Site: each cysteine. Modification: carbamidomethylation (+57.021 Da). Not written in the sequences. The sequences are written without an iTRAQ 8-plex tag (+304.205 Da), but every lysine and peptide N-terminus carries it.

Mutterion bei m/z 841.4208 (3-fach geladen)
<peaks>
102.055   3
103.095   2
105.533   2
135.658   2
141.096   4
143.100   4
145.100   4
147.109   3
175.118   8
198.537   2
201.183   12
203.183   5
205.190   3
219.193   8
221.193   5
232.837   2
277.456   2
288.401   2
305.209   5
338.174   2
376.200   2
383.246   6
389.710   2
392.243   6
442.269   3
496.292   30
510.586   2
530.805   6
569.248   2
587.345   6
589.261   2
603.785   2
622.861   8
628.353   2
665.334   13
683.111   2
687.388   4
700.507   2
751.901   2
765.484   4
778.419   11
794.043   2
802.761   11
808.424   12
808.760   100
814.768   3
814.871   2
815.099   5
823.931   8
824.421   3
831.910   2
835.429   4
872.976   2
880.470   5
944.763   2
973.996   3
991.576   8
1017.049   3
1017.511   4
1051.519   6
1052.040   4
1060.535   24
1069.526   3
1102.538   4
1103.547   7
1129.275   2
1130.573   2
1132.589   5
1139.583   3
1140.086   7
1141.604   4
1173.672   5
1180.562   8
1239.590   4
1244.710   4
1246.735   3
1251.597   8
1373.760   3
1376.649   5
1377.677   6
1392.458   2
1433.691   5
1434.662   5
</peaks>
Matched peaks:
y1: 175.118
y4: 765.484
y4^2: 383.246
y6: 991.576
y6^2: 496.292
b1: 392.243
b4: 665.334
b5: 778.419
b8: 1051.519
b9: 1180.562
b10: 1251.597
y7-H3PO4^2: 530.805
y8-H3PO4: 1173.672
y8-H3PO4^2: 587.345
y9-H3PO4: 1244.710
y9-H3PO4^2: 622.861
y10-H3PO4: 1373.760
y10-H3PO4^2: 687.388
y11-H3PO4^2: 751.901
y13-H3PO4^2: 823.931
y14-H3PO4^2: 880.470
b12-H3PO4: 1433.691
precursor-H3PO4^3: 808.760
Imm-E: 102.055
tag ion: 305.209
Proposed peptide: SSGEIGSEEAIS(+79.97)PEASKR - 99%
Modified residues: phosphorylation on S12; Calculated monoisotopic mass: 2521.2523 Da; Precursor mass error: -4.6 ppm; Source protein: DUF2470 domain-containing protein (PTTT1_LOCUS3524, A0A8J9TDG4); Protein positions: 4-21; Species: Phaeodactylum tricornutum; Neutral mass: 2521.241 Da; Residues the ladder does not order: S2-E4, G6-E8, I11-S12, P13-E14, A15-K17

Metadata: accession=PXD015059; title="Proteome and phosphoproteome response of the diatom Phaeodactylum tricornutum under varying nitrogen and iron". Organism of origin: Phaeodactylum tricornutum. Enzyme: trypsin. Mass spectrometer: LTQ Orbitrap Velos.